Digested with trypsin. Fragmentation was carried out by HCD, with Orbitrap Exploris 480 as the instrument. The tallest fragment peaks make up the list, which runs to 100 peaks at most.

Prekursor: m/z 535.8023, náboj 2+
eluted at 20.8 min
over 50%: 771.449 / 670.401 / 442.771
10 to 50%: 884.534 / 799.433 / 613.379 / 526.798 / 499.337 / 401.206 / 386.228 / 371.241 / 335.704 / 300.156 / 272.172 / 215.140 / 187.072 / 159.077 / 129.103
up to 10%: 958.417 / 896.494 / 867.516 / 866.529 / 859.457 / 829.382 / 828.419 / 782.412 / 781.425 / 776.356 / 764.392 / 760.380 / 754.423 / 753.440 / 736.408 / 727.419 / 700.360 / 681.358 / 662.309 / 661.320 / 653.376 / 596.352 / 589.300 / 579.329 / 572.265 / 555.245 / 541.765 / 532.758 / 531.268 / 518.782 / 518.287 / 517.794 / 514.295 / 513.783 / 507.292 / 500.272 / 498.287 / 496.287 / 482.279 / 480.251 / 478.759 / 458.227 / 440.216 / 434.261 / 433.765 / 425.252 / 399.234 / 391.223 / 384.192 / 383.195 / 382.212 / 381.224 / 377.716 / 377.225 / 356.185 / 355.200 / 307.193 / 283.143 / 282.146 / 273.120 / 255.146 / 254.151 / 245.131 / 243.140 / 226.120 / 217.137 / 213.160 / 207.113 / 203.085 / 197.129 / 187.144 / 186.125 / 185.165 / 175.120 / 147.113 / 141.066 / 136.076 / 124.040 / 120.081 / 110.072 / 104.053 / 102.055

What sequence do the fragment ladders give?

Precursor m/z = 535.8023, charge = 2+, neutral mass = 1069.590 Da.

The y series is read from the C-terminus and starts from water plus a proton (19.018):
y1 175.120: +156.102 = R
y2 272.172: +97.052 = P
y3 371.241: +99.069 = V
y4 499.337: +128.096 = K
y5 613.379: +114.042 = N
y6 670.401: +57.022 = G
y7 771.449: +101.048 = T
y8 884.534: +113.085 = L/I
MH+ minus the last y ion: 186.06 = a gap that fits W, or A + D, or E + G (order open)

b ladder from the N-terminus, baseline proton = 1.007:
b? 187.072: +186.065 = a gap that fits W, or A + D, or E + G (order open)
b? 300.156: +113.084 = L/I
b? 401.206: +101.050 = T
b? 458.227: +57.021 = G
b? 572.265: +114.038 = N
b? 700.360: +128.095 = K
b? 799.433: +99.073 = V
b? 896.494: +97.061 = P
Whole peptide (MH+, less water) minus the last b ion: 156.09 = R

What the steps support is [gap 186.065]LTGNKVPR; they leave the rest open. I and L are not distinguished.

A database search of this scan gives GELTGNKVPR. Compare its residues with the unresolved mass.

The gap of 186.065 is GE, calculated 186.064.
Total: 1069.588 Da calculated, 1069.590 Da from the precursor.

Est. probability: 0.99
Annotated peaks: 771.449 -> y7, 670.401 -> y6, 442.771 -> y8 2+, 386.228 -> y7 2+, 187.072 -> b2, 272.172 -> y2, 884.534 -> y8, 526.798 -> parent-H2O 2+, 159.077 -> a2, 613.379 -> y5, 371.241 -> y3, 300.156 -> b3, 499.337 -> y4, 215.140 -> internal LT, 401.206 -> b4, 799.433 -> b8, 335.704 -> y6 2+, 175.120 -> y1, 754.423 -> y7-NH3, 507.292 -> y9 2+, 433.765 -> y8-H2O 2+, 434.261 -> y8-NH3 2+, 653.376 -> y6-NH3, 187.144 -> internal LT-CO, 498.287 -> y9-H2O 2+, 781.425 -> b8-H2O, 782.412 -> b8-NH3, 255.146 -> y2-NH3, 377.225 -> y7-H2O 2+, 377.716 -> y7-NH3 2+, 197.129 -> internal VP, 383.195 -> b4-H2O, 596.352 -> y5-NH3, 399.234 -> internal GNKV, 753.440 -> y7-H2O, 102.055 -> imm(E), 700.360 -> b7, 307.193 -> y5 2+, 572.265 -> b6, 282.146 -> b3-H2O, 866.529 -> y8-H2O, 555.245 -> b6-NH3, 896.494 -> b9, 440.216 -> b5-H2O, 273.120 -> internal TGN, 458.227 -> b5